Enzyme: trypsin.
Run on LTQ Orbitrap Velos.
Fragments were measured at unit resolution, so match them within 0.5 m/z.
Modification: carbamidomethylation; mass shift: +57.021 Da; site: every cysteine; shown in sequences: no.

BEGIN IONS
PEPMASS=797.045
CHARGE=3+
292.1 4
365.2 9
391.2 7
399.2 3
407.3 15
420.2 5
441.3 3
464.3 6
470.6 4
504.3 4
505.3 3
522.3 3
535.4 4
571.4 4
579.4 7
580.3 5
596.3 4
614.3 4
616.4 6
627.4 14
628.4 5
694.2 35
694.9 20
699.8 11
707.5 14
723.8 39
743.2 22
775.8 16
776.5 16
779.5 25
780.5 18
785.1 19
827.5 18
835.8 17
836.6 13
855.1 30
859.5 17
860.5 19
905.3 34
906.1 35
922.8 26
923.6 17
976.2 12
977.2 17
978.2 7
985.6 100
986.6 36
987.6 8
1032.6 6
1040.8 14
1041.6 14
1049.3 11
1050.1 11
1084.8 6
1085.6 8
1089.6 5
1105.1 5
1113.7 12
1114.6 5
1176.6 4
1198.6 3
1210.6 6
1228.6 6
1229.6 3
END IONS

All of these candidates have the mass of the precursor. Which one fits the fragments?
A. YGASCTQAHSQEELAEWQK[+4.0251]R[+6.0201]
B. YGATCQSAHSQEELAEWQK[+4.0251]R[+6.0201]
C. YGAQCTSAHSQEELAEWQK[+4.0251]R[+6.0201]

C = YGAQCTSAHSQEELAEWQK[+4.0251]R[+6.0201].

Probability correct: 0.99
Matched peaks: 985.6 = y16²⁺, 723.8 = y18³⁺, 694.2 = y17-H2O³⁺, 905.3 = y15²⁺, 855.1 = y14²⁺, 827.5 = y6, 775.8 = y12²⁺, 627.4 = y4, 707.5 = y11²⁺, 976.2 = b9, 1113.7 = y19²⁺, 1049.3 = y17²⁺, 420.2 = b4, 628.4 = y4 13C, 596.3 = b11²⁺, 292.1 = b3, 441.3 = y3, 1198.6 = y9